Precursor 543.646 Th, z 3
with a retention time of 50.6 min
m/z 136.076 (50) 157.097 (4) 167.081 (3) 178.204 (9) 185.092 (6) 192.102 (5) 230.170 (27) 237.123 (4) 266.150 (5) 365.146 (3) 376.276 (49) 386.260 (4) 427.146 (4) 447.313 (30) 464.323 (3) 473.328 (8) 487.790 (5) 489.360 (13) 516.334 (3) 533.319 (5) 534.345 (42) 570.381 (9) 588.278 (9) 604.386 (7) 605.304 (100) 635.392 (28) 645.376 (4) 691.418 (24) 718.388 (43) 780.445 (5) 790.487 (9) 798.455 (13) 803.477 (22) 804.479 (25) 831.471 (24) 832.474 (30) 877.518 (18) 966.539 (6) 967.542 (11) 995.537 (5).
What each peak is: 376.276 -> y1+ +K[TMT6plex] | 447.313 -> y2+ +A | 534.345 -> y3+ +S | 635.392 -> y4+ +T | 798.455 -> y5+ +Y | 605.304 -> b5+ | 718.388 -> b6+ +I | 831.471 -> b7+ +I | 516.334 -> y3-H2O+ | 780.445 -> y5-H2O+ | 588.278 -> b5-NH3+ | 803.477 -> a7+ | 136.076 -> imm(Y) | 230.170 -> cleaved tag
ID: RIYGDIIYTSAK[TMT6plex] (confidence 0.99)
Modifications: a TMT 6/10/11-plex tag on K12; Monoisotopic mass: 1627.9136 Da; Share of listed intensity explained: 66%; Backbone bonds with an ion: 7 of 11; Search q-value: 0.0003; Protein match: Succinate-semialdehyde dehydrogenase, mitochondrial (Aldh5a1, Q8BWF0); Position in protein: 161-172; Protein's organism: Mus musculus; Order taken from the database: R1-D5

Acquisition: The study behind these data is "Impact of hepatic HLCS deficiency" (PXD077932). The sample was taken from Mus musculus. Experimental condition: run type: fraction series; material: liver; genotype: Hlcs floxed; time: 24 h fasted; tmt mix: eGFP-injected control and iCre-injected Hlcs liver knockout; fraction: 13. Protease used: trypsin. The spectra come from Orbitrap Fusion Lumos, and fragmentation was by HCD.